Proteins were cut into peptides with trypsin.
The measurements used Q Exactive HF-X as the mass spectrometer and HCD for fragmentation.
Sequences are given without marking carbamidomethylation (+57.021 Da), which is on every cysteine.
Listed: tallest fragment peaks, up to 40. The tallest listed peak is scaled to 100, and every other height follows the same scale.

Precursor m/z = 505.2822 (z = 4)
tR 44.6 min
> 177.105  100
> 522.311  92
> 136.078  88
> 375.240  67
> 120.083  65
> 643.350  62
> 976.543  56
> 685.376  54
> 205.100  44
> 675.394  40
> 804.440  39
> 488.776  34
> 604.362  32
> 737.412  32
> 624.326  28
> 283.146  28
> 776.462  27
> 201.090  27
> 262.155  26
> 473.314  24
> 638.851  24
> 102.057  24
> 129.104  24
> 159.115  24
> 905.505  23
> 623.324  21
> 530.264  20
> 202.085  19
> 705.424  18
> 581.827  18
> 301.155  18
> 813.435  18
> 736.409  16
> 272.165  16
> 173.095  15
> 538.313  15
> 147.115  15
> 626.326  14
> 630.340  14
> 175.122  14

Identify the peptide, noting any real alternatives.
ANKTDLVNSVAEATELSKK
Certainty: near certain, 99%

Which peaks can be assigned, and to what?
immonium E at 102.057; y1-H2O at 129.104; y1 at 147.115; y4+++ at 159.115; internal-VNS-H2O at 283.146; internal-VNS at 301.155; y9++ at 488.776; b5 at 530.264; y10++ at 538.313; y11++ at 581.827; b6-NH3 at 626.326; y12-NH3++ at 630.340; y12++ at 638.851; b6 at 643.350; y6 at 705.424; y14-NH3++ at 736.409; y7 at 776.462; y8 at 905.505; y9 at 976.543